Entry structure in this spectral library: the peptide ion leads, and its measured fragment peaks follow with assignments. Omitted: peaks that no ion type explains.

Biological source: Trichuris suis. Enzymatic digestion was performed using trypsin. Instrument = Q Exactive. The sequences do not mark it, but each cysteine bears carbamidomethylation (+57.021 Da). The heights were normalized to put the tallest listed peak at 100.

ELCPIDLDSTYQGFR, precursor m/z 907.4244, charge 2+
133.0433 87 Imm-C(cam)
136.0759 50 Imm-Y
175.1193 25 y1
215.1393 23 a2
225.1235 14 b2-H2O
243.1345 10 b2
322.1880 6 y2
326.1723 31 internal-PID
371.1742 17 internal-LCP
379.2097 12 y3
385.1532 25 b3-H2O
403.1628 17 b3
439.2542 4 internal-PIDL
486.2033 10 internal-CPID
507.2709 7 y4
554.2800 8 internal-PIDLD
670.3316 11 y5
706.3475 9 y12^2+
771.3779 10 y6
777.3557 8 y13-H2O^2+
786.3616 6 y13^2+
858.4112 54 y7
973.4379 41 y8
1086.5231 45 y9
1201.5494 70 y10
1314.6373 14 y11
1411.6862 100 y12
ID confidence: confident

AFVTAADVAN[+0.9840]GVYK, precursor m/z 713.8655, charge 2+
120.0811 100 Imm-F
129.1025 98 y1-H2O
130.0865 31 y1-NH3
136.0759 97 Imm-Y
147.1131 52 y1
191.1181 68 a2
219.1129 72 b2
310.1776 16 y2
318.1846 8 b3
466.2687 20 y4
581.2908 8 y5
652.3318 12 y6
751.4053 10 y7
866.4210 11 y8
937.4628 19 y9
1008.5010 15 y10
1109.5468 18 y11
ID confidence: confident